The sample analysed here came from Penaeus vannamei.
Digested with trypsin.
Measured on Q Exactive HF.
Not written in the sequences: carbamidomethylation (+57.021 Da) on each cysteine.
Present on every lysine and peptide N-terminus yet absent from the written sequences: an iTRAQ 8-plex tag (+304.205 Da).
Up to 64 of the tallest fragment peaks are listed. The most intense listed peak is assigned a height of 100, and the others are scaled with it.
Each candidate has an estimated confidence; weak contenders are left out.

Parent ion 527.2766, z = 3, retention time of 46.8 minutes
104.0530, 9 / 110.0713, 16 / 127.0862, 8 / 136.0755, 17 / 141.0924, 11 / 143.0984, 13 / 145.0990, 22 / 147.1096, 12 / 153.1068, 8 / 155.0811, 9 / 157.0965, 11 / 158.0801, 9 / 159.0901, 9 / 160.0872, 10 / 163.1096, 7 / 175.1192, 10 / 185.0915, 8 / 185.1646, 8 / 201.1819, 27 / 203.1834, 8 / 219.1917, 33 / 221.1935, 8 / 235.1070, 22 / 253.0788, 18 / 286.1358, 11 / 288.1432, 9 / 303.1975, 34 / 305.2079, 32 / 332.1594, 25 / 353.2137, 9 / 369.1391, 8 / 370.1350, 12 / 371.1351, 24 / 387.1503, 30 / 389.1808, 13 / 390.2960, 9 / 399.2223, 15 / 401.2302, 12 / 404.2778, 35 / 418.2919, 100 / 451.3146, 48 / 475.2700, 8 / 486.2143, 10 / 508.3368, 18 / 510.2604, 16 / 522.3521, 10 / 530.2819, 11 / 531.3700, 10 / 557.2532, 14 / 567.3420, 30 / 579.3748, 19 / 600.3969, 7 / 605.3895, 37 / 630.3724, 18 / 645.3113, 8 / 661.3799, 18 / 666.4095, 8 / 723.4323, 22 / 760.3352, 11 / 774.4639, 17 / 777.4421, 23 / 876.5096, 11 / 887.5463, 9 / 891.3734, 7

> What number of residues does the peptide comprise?
The peptide has 11 residues.

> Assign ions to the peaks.
| m/z | ion |
|---|---|
| 175.1192 | y1 |
| 530.2819 | y4 |
| 645.3113 | y5 |
| 760.3352 | y6 |
| 891.3734 | y7 |
| 418.2919 | b1 |
| 600.3969 | b3-H2O |
| 390.2960 | a1 |
| 104.0530 | M immonium |
| 110.0713 | H immonium |

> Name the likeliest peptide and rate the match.
1. IISAMDDFHAR [very high, 99%]

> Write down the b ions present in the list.
b1.